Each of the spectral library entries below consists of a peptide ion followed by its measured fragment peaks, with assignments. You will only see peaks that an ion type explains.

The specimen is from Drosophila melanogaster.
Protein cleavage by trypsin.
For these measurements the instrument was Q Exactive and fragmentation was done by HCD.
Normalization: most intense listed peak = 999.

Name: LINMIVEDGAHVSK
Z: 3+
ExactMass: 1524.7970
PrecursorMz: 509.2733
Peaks
m/z=102.055 | rel=144 | ann=imm. E
m/z=104.053 | rel=134 | ann=imm. M
m/z=110.071 | rel=502 | ann=imm. H
m/z=129.102 | rel=692 | ann=y1-H2O
m/z=130.086 | rel=248 | ann=y1-NH3
m/z=147.112 | rel=353 | ann=y1
m/z=199.180 | rel=999 | ann=a2
m/z=227.175 | rel=275 | ann=b2
m/z=234.143 | rel=95 | ann=y2
m/z=341.219 | rel=142 | ann=b3
m/z=359.173 | rel=277 | ann=int. INM
m/z=381.149 | rel=104 | ann=int. DGAH
m/z=470.273 | rel=113 | ann=y4
m/z=598.328 | rel=155 | ann=y6
m/z=641.320 | rel=180 | ann=y12-H2O++
m/z=713.358 | rel=165 | ann=y7
m/z=824.387 | rel=89 | ann=y8-H2O
m/z=842.394 | rel=222 | ann=y8
m/z=941.464 | rel=265 | ann=y9
m/z=1054.554 | rel=109 | ann=y10
Estimated probability: 99%

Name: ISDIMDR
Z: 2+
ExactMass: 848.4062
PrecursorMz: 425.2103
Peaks
m/z=104.053 | rel=25 | ann=imm. M
m/z=112.087 | rel=23 | ann=imm. R-NH3
m/z=158.092 | rel=34 | ann=y1-NH3
m/z=173.128 | rel=999 | ann=a2
m/z=175.119 | rel=255 | ann=y1
m/z=183.113 | rel=22 | ann=b2-H2O
m/z=201.123 | rel=252 | ann=b2
m/z=229.118 | rel=40 | ann=int. DI
m/z=273.119 | rel=48 | ann=y2-NH3
m/z=290.146 | rel=24 | ann=y2
m/z=298.140 | rel=27 | ann=b3-H2O
m/z=316.150 | rel=85 | ann=b3
m/z=404.160 | rel=41 | ann=y3-NH3
m/z=421.186 | rel=74 | ann=y3
m/z=534.270 | rel=245 | ann=y4
m/z=649.297 | rel=196 | ann=y5
m/z=718.318 | rel=20 | ann=y6-H2O
m/z=736.329 | rel=403 | ann=y6
Estimated probability: 99%

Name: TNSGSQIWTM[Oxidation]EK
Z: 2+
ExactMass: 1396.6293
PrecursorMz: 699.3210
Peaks
m/z=101.072 | rel=120 | ann=imm. Q
m/z=129.103 | rel=386 | ann=y1-H2O
m/z=130.087 | rel=231 | ann=y1-NH3
m/z=147.113 | rel=368 | ann=y1
m/z=188.104 | rel=108 | ann=a2
m/z=198.087 | rel=129 | ann=b2-H2O
m/z=199.072 | rel=197 | ann=b2-NH3
m/z=216.098 | rel=999 | ann=b2
m/z=258.145 | rel=230 | ann=y2-H2O
m/z=276.155 | rel=190 | ann=y2
m/z=285.120 | rel=108 | ann=b3-H2O
m/z=303.131 | rel=127 | ann=b3
m/z=342.139 | rel=205 | ann=b4-H2O
m/z=343.126 | rel=92 | ann=b4-NH3
m/z=359.194 | rel=144 | ann=y3-CH4SO
m/z=360.152 | rel=101 | ann=b4
m/z=423.192 | rel=260 | ann=y3
m/z=460.242 | rel=292 | ann=y4-CH4SO
m/z=524.240 | rel=480 | ann=y4
m/z=646.321 | rel=414 | ann=y5-CH4SO
m/z=692.310 | rel=175 | ann=y5-H2O
m/z=710.318 | rel=675 | ann=y5
m/z=759.405 | rel=191 | ann=y6-CH4SO
m/z=823.403 | rel=272 | ann=y6
m/z=951.460 | rel=98 | ann=y7
m/z=1031.518 | rel=194 | ann=y9-CH4SO
m/z=1095.514 | rel=160 | ann=y9
m/z=1182.550 | rel=190 | ann=y10
Estimated probability: 99%